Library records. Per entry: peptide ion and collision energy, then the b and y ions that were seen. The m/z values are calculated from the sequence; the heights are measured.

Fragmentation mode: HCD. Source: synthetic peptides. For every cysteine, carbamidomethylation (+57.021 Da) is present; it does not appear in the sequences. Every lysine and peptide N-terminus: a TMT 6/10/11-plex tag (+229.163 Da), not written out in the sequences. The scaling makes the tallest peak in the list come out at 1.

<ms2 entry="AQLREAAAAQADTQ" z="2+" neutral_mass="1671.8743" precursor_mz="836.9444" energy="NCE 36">
<mz_array>147.076 248.124 301.207 363.151 429.266 434.188 485.288 520.806 556.325 620.354 655.873 698.451 713.386 763.910 827.494 898.531 969.568 1040.605 1111.642 1131.539 1239.701 1244.623 1310.738 1372.682 1425.765 1526.812</mz_array>
<intensity_array>0.210 0.150 0.060 0.010 0.050 0.010 0.060 0.120 0.120 0.420 0.130 0.020 1.000 0.100 0.030 0.020 0.030 0.060 0.080 0.010 0.060 0.010 0.030 0.020 0.100 0.010</intensity_array>
<assignment>"y1" "y2" "b1" "y3" "b2" "y4" "b7²⁺" "b8²⁺" "b9²⁺" "b10²⁺" "b11²⁺" "b4" "b12²⁺" "b13²⁺" "b5" "b6" "b7" "b8" "b9" "y11" "b10" "y12" "b11" "y13" "b12" "b13"</assignment>
</ms2>

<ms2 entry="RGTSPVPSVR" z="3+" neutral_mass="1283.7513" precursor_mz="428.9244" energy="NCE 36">
<mz_array>175.119 193.639 222.150 229.640 272.674 274.187 316.190 327.700 361.219 364.716 386.271 414.250 458.272 462.777 506.293 544.340 555.827 557.341 631.372 654.393 728.425 741.425 827.494 842.473 899.495 1011.578</mz_array>
<intensity_array>0.510 0.040 0.030 0.110 0.030 0.030 0.140 0.030 0.110 0.170 0.050 0.380 1.000 0.040 0.180 0.030 0.030 0.080 0.050 0.160 0.020 0.030 0.080 0.020 0.020 0.010</intensity_array>
<assignment>"y1" "b1²⁺" "b2²⁺" "y4²⁺" "b3²⁺" "y2" "b4²⁺" "y6²⁺" "y3" "b5²⁺" "b1" "b6²⁺" "y4" "b7²⁺" "b8²⁺" "b3" "b9²⁺" "y5" "b4" "y6" "b5" "y7" "b6" "y8" "y9" "b8"</assignment>
</ms2>

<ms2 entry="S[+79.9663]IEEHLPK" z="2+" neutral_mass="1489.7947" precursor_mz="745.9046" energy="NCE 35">
<mz_array>376.276 397.169 473.328 558.270 586.413 639.295 723.471 768.338 852.514 905.397 981.557 1018.481 1094.641</mz_array>
<intensity_array>0.130 0.060 1.000 0.060 0.140 0.020 0.080 0.020 0.040 0.030 0.030 0.010 0.020</intensity_array>
<assignment>"y1" "b1" "y2" "b7²⁺" "y3" "b3" "y4" "b4" "y5" "b5" "y6" "b6" "y7"</assignment>
</ms2>

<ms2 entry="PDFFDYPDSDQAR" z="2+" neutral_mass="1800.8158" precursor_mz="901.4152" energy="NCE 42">
<mz_array>175.119 246.156 327.223 374.215 442.250 489.242 576.274 589.318 691.301 736.387 788.353 851.414 951.417 1014.477 1066.444 1213.512 1226.557 1360.580 1428.616 1627.711</mz_array>
<intensity_array>0.570 0.100 0.020 1.000 0.890 0.050 0.740 0.210 0.040 0.080 0.120 0.680 0.380 0.100 0.030 0.010 0.020 0.050 0.020 0.010</intensity_array>
<assignment>"y1" "y2" "b1" "y3" "b2" "y4" "y5" "b3" "y6" "b4" "y7" "b5" "y8" "b6" "y9" "y10" "b8" "y11" "b10" "b12"</assignment>
</ms2>